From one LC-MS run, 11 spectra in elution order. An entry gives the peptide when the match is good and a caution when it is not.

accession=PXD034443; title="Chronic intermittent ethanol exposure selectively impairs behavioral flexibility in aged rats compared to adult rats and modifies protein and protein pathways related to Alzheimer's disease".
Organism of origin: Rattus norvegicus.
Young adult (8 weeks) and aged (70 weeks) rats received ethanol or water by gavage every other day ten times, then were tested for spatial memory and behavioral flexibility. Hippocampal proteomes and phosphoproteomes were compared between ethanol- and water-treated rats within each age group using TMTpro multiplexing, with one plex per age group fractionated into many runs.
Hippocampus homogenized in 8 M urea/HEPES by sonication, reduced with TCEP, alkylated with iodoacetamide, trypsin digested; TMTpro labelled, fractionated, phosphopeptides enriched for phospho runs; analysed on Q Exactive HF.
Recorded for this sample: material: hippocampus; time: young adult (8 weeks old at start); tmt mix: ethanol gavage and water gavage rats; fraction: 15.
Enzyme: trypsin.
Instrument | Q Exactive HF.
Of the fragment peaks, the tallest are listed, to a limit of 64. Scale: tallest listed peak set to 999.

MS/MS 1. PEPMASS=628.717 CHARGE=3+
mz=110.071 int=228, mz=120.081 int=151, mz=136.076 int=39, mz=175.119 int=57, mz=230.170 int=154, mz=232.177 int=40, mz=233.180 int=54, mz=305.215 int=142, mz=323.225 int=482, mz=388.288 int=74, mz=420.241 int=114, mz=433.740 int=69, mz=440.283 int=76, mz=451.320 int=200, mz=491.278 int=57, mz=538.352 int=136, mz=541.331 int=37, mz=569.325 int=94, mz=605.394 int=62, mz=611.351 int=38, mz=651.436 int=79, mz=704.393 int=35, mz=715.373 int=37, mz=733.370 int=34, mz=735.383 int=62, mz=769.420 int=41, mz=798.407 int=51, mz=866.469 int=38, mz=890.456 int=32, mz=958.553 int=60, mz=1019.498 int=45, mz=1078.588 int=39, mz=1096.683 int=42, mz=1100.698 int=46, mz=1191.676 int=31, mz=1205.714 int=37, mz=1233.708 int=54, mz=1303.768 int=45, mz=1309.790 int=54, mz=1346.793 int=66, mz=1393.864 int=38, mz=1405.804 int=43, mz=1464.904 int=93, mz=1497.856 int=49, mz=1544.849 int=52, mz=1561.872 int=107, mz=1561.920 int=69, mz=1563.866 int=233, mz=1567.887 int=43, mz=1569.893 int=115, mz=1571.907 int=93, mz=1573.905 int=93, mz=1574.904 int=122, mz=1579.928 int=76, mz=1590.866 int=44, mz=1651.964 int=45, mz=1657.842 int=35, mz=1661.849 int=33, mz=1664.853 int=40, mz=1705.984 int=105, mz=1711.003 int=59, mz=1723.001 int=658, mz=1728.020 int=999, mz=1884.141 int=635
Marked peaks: no ion series assigned
ID: no reliable match

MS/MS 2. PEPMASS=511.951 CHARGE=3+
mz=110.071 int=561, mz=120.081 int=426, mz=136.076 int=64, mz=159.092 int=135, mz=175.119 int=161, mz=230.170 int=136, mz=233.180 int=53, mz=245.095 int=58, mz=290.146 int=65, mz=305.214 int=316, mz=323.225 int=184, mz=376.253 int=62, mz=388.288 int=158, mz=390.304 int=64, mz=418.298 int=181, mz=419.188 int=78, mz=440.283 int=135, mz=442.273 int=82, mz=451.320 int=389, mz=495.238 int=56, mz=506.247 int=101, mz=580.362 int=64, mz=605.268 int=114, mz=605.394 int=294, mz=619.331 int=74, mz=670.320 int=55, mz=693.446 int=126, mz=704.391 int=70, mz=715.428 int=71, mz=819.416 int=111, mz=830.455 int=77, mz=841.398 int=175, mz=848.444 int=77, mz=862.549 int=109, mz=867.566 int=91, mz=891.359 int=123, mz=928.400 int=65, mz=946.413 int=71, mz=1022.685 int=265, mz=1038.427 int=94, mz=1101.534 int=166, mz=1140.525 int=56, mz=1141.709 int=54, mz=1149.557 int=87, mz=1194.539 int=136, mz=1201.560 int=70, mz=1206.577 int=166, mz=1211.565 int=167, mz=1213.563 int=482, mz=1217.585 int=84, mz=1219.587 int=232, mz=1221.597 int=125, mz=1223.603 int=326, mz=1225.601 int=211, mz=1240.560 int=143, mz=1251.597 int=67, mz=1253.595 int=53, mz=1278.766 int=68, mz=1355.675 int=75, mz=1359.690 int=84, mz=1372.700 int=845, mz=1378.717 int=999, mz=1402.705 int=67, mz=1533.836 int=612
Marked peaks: y1 +K(+304.21) (451.320), y2 +E (580.362), y3 +I (693.446), y4 +D(+21.98) (830.455), b4 (704.391), b5 +D(+21.98) (841.398), prec (1533.836), cleaved tag (305.214)
ID: (+304.21)-QGVDDIEK(+304.21) and a sodium ion in place of a proton (+21.982 Da), position not fixed by the fragments
Conf.: 40%

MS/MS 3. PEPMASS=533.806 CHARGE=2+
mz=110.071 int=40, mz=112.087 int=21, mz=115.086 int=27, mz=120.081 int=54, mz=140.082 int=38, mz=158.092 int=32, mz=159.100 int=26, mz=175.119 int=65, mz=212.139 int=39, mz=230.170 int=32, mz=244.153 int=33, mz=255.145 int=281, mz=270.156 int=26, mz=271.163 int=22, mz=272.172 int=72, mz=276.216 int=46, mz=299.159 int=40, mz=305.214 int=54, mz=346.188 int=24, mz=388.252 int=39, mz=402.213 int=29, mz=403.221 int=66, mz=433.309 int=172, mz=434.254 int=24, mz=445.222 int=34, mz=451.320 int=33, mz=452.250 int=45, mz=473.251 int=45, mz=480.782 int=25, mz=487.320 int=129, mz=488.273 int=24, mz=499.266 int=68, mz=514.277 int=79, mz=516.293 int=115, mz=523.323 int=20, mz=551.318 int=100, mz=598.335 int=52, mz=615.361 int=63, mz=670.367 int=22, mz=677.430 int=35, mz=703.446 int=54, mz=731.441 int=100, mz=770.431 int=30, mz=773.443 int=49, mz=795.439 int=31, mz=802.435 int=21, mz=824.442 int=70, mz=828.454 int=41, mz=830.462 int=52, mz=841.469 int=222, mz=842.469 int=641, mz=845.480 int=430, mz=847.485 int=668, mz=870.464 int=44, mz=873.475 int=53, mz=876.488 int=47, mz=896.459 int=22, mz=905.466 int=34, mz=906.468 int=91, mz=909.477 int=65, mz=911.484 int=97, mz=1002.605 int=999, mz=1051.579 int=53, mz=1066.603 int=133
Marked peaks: y1 +R (175.119), y2 +P (272.172), y4 +PF (516.293), b4 (551.318), b6 +PF (795.439), y1-NH3 (158.092), y2-NH3 (255.145), y3-NH3 (402.213), y4-NH3 (499.266), a4 (523.323), prec (1066.603), immonium H (110.071), immonium R-NH3 (112.087), immonium F (120.081)
ID: RTHRPFPR
Conf.: 55%

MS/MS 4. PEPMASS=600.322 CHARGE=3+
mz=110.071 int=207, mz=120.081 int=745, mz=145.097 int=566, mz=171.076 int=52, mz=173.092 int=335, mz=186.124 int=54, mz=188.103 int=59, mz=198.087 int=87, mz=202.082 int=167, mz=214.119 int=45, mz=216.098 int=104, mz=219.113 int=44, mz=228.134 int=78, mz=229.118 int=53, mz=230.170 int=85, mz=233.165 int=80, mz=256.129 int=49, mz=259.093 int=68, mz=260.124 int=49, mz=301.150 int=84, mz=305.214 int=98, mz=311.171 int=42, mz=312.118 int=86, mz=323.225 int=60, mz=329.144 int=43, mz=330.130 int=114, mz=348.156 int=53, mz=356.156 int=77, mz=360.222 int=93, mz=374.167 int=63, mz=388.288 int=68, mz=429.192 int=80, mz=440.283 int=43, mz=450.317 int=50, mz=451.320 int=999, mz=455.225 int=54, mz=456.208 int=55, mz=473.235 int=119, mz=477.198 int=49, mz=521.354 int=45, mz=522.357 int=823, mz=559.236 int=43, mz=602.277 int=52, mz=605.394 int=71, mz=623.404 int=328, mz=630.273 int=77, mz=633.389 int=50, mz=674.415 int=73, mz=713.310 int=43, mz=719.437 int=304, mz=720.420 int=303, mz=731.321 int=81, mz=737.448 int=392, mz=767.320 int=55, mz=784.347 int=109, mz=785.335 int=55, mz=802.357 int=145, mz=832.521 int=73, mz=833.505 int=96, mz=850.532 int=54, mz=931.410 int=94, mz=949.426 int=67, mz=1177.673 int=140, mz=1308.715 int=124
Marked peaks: y1 +K(+304.21) (451.320), y2 +A (522.357), y3 +T (623.404), y4 +N (737.448), y5 +I (850.532), b2 +TA (173.092), b3 +S (260.124), b4 +N (374.167), b5 +V (473.235), b6 +E (602.277), b7 +E (731.321), b8 +A (802.357), b9 +F (949.426), y3-H2O (605.394), y4-H2O (719.437), y4-NH3 (720.420), y4-H2O++ (360.222), y5-H2O (832.521), y5-NH3 (833.505), y9-H2O (1308.715), b4-H2O (356.156), b5-H2O (455.225), b5-NH3 (456.208), b7-H2O (713.310), b8-H2O (784.347), b8-NH3 (785.335), b9-H2O (931.410), a2 (145.097), int(NV-CO) (186.124), int(NT-CO) (188.103), int(NT-H2O) (198.087), int(SN) (202.082), int(NV) (214.119), int(NT) (216.098), int(AF) (219.113), int(IN) (228.134), int(VE) (229.118), int(EE) (259.093), int(SNV) (301.150), int(EEA-H2O) (312.118), int(EEA) (330.130), int(EAF) (348.156), int(EEAF) (477.198), immonium F (120.081), cleaved tag (305.214)
ID: TASNVEEAFINTAK(+304.21)
Conf.: 99%

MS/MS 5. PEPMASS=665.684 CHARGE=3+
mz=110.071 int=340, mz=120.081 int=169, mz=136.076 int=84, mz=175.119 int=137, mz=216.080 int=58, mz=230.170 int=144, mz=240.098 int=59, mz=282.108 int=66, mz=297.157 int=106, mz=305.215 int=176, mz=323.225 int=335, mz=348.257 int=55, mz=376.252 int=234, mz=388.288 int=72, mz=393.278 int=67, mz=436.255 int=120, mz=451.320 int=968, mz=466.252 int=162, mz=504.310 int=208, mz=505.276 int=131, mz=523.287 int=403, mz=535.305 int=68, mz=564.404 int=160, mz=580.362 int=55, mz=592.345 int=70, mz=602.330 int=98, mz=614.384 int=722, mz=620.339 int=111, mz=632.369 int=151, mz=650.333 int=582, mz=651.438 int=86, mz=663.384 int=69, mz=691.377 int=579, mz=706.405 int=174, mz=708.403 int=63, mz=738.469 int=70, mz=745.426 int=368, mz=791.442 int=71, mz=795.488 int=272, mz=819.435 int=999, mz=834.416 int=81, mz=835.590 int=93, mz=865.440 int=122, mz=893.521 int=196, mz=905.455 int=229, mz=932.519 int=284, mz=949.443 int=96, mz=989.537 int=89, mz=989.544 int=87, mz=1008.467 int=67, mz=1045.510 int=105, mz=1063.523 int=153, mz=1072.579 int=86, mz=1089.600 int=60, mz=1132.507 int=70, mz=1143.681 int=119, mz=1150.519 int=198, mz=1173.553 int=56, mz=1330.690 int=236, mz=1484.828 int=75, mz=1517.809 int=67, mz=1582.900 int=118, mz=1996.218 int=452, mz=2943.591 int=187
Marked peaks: y1 +K(+304.21) (451.320), y2 +Y (614.384), y3 +M (745.426), y4 +C(+57.02) (905.455), y6 +GT (1063.523), b1 +(+304.21)-M (436.255), b2 +S (523.287), b3 +P (620.339), b4 +A (691.377), b5 +Q (819.435), b6 +L (932.519), b7 +G (989.544), y6-H2O (1045.510), b2-H2O (505.276), b3-H2O (602.330), b8-H2O (1072.579), a3 (592.345), a4 (663.384), a5 (791.442), int(PAQ) (297.157), immonium Y (136.076), cleaved tag (305.215)
ID: (+304.21)-MSPAQLGTC(+57.02)MYK(+304.21)
Conf.: 99%

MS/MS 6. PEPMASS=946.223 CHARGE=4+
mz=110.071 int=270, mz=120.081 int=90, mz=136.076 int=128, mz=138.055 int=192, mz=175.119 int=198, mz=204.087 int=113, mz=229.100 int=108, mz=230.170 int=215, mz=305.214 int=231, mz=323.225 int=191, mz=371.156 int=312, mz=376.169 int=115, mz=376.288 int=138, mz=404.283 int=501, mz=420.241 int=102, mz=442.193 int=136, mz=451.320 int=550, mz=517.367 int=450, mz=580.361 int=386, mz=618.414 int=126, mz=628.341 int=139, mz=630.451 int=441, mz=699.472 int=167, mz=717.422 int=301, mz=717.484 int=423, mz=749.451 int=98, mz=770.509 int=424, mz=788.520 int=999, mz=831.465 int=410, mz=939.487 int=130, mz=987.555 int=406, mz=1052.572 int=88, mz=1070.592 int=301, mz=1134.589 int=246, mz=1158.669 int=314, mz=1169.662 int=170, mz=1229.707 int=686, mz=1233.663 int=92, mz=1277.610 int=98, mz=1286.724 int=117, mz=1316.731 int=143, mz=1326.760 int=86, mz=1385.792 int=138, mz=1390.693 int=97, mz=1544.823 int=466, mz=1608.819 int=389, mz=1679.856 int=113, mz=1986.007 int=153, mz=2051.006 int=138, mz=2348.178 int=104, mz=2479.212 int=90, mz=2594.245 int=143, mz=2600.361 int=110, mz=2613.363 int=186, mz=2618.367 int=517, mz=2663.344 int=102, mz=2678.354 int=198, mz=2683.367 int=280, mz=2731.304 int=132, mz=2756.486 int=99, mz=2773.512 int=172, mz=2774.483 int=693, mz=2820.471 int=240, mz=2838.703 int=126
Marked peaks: y1 +K(+304.21) (451.320), y5 (939.487), y6 +I (1052.572), b3 +(+304.21)-TLV (618.414), b4 +M (749.451), immonium H (110.071), cleaved tag (305.214)
ID: (+304.21)-TLVMLDEQGEQLDRVEEGMN(+0.98)HINQDMK(+304.21)
Conf.: 45%
Close rivals: (+304.21)-VLLSSILLQDHRQMTPAC(+57.02)YC(+57.02)SISEPRC(+57.02)SR, 15%; (+304.21)-TLVMLDEQ(+0.98)GEQLDRVEEGMNHINQDMK(+304.21), 5%; (+304.21)-TLVMLDEQGEQ(+0.98)LDRVEEGMNHINQDMK(+304.21), 5%

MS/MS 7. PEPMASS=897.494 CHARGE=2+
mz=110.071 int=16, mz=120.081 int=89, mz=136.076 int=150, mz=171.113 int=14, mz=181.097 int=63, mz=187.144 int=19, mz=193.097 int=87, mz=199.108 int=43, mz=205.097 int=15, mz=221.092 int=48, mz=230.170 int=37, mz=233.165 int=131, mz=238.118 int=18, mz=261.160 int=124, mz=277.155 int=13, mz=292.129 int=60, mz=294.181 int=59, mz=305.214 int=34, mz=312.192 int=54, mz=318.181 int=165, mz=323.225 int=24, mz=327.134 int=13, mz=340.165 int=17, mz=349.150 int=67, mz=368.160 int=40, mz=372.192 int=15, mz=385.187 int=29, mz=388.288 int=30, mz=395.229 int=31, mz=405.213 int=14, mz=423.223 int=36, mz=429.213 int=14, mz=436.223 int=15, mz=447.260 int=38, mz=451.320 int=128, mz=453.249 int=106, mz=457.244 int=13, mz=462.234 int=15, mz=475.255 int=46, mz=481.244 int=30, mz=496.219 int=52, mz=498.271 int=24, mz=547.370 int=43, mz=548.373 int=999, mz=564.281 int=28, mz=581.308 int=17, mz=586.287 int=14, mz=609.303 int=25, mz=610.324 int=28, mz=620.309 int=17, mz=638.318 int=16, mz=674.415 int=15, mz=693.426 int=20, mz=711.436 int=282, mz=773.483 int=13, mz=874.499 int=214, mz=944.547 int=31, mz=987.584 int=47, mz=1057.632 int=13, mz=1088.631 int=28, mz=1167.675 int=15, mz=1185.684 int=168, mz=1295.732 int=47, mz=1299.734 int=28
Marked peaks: y1 +K(+304.21) (451.320), y2 +P (548.373), y3 +Y (711.436), y4 +Y (874.499), y5 +I (987.584), y6 +T (1088.631), y7 +P (1185.684), b2 +LF (261.160), b3 +G (318.181), b4 +Y (481.244), b5 +Q (609.303), y3-H2O (693.426), y7-H2O (1167.675), y8-H2O (1295.732), a2 (233.165), a4 (453.249), a5 (581.308), int(PT-CO) (171.113), int(PT-H2O) (181.097), int(GY-CO) (193.097), int(PT) (199.108), int(FG) (205.097), int(GY) (221.092), int(IY) (277.155), int(YQ) (292.129), int(PTI-H2O) (294.181), int(PTI) (312.192), int(YY) (327.134), int(GYQ) (349.150), int(FGY) (368.160), int(PTIY) (475.255), int(FGYQ) (496.219), int(PTIYY) (638.318), immonium F (120.081), immonium Y (136.076), cleaved tag (305.214)
ID: LFGYQPTIYYPK(+304.21)
Conf.: 99%

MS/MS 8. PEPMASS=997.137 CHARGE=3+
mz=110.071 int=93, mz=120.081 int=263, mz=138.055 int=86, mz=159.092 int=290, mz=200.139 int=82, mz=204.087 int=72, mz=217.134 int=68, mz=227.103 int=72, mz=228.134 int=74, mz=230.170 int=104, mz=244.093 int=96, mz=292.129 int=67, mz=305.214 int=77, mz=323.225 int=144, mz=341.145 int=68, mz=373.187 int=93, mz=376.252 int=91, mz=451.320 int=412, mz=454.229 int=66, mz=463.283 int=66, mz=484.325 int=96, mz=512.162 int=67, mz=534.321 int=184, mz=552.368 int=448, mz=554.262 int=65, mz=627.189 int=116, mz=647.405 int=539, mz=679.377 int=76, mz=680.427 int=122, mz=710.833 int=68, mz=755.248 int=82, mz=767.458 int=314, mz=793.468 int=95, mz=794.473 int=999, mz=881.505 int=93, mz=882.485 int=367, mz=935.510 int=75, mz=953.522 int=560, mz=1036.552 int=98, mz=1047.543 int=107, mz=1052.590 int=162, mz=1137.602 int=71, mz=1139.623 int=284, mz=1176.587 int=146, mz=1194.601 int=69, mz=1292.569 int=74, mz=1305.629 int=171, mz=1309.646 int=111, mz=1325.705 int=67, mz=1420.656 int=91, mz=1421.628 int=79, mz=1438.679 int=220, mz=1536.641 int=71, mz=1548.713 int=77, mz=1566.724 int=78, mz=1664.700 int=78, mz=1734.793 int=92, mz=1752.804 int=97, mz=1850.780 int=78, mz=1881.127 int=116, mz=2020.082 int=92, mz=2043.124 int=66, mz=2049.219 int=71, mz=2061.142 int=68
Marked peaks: y1 +K(+304.21) (451.320), y2 +T (552.368), y3 +Q (680.427), y4 +S (767.458), y5 +D (882.485), y6 +A (953.522), y7 +V (1052.590), y8 +S (1139.623), y9 +W (1325.705), b1 +(+304.21)-A (376.252), b2 +S (463.283), b3 +A (534.321), b4 +L (647.405), b5 +F (794.473), b6 +S (881.505), b9 +S(+79.97)DE (1292.569), b10 +E (1421.628), b11 +D (1536.641), b12 +Q (1664.700), b13 +W (1850.780), y6-H2O (935.510), b9-H3PO4 (1194.601), b12-H3PO4 (1566.724), b13-H3PO4 (1752.804), int(DQ) (244.093), int(WSV) (373.187), immonium F (120.081), immonium W (159.092), cleaved tag (305.214)
ID: (+304.21)-ASALFSS(+79.97)DEEDQWSVADSQTK(+304.21)
Conf.: 95%

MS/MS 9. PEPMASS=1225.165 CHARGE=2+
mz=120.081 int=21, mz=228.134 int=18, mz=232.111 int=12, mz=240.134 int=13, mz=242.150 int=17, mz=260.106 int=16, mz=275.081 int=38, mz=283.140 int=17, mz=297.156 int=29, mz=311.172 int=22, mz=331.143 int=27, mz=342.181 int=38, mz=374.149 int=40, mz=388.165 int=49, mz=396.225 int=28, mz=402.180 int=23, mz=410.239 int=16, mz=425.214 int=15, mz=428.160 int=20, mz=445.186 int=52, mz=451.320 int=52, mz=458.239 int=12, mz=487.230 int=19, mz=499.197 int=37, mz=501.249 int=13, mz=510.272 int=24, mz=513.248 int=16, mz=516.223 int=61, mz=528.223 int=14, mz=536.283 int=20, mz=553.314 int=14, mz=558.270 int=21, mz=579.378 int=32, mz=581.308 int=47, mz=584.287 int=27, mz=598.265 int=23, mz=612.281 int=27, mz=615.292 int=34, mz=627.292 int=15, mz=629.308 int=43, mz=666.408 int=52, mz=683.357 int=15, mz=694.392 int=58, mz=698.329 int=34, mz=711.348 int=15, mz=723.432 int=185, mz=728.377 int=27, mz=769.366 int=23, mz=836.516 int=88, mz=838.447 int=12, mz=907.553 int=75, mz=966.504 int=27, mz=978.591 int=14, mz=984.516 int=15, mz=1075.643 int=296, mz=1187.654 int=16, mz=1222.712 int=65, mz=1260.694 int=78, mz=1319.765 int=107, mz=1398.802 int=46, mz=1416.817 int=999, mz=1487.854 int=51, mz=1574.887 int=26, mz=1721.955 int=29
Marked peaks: y1 +K(+304.21) (451.320), y2 +Q (579.378), y3 +S (666.408), y4 +G (723.432), y5 +I (836.516), y6 +A (907.553), y7 +A (978.591), y8 +P (1075.643), y9 +F (1222.712), y10 +P (1319.765), y11 +P (1416.817), y12 +A (1487.854), y13 +S (1574.887), y14 +F (1721.955), b2 +IN (228.134), b3 +C(+57.02) (388.165), b4 +V (487.230), b5 +A (558.270), b6 +A (629.308), b7 +V (728.377), y11-H2O (1398.802), b6-NH3 (612.281), b7-NH3 (711.348), int(C(+57.02)V-CO) (232.111), int(PAA) (240.134), int(VAA) (242.150), int(C(+57.02)V) (260.106), int(NC(+57.02)) (275.081), int(C(+57.02)VA) (331.143), int(PPF) (342.181), int(NC(+57.02)V) (374.149), int(C(+57.02)VAA) (402.180), int(PAAIG) (410.239), int(NC(+57.02)VA) (445.186), int(PPFPA) (510.272), int(PPFPAA) (581.308), immonium F (120.081)
ID: INC(+57.02)VAAVFSAPPFPAAIGSQK(+304.21)
Conf.: 99%

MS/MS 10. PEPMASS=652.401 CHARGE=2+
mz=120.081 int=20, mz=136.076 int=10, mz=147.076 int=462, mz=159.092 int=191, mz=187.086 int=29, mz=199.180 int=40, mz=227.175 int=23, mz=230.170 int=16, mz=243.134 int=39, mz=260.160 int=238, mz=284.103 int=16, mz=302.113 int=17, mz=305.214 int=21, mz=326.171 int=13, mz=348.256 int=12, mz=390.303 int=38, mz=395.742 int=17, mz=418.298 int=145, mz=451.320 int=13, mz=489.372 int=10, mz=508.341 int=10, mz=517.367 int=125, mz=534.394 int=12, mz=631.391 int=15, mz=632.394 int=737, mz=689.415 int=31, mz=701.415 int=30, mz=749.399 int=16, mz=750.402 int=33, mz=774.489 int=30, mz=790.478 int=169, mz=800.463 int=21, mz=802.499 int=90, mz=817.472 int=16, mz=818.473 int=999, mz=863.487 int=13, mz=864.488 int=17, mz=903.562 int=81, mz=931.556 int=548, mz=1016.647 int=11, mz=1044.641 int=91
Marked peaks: y1 +Q (147.076), y2 +L (260.160), b1 +(+304.21)-L (418.298), b2 +V (517.367), b3 +D (632.394), b4 +W (818.473), b5 +I (931.556), b6 +I (1044.641), y2-NH3 (243.134), b4-H2O (800.463), a1 (390.303), a2 (489.372), a4 (790.478), a5 (903.562), a6 (1016.647), int(II-CO) (199.180), int(II) (227.175), int(DW) (302.113), immonium W (159.092), cleaved tag (305.214)
ID: (+304.21)-LVDWIILQ
Conf.: 99%

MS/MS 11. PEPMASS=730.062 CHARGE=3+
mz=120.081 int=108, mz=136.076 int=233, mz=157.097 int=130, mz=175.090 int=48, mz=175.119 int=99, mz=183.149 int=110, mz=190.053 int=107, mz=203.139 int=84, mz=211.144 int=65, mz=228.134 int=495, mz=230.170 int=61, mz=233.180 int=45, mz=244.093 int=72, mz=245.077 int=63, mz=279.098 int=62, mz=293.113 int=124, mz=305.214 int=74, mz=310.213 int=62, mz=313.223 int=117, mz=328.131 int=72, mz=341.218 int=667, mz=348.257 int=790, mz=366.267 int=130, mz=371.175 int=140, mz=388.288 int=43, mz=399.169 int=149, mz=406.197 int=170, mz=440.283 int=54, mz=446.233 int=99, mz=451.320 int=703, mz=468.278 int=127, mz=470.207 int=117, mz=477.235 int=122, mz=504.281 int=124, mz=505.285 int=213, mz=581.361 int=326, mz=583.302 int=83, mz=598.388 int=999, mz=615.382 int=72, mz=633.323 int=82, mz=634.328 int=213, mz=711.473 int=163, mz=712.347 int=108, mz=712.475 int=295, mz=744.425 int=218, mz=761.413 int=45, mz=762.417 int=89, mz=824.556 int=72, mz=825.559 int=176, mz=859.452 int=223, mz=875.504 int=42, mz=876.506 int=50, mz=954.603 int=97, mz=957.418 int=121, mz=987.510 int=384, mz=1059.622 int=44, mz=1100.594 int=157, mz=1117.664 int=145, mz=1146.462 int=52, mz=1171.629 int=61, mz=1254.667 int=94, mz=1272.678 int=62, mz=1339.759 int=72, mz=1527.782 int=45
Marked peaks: y2 +AL (203.139), b1 +(+304.21)-Y (468.278), b2 +L (581.361), b3 +Y (744.425), b4 +D (859.452), b5 +Q (987.510), b6 +L (1100.594), b7 +A (1171.629), b8 +T (1272.678), b8-H2O (1254.667), b10-H2O (1527.782), a1 (440.283), immonium Y (136.076), cleaved tag (305.214)
ID: (+304.21)-YLYDQLATIC(+57.02)PIVMAL
Conf.: 99%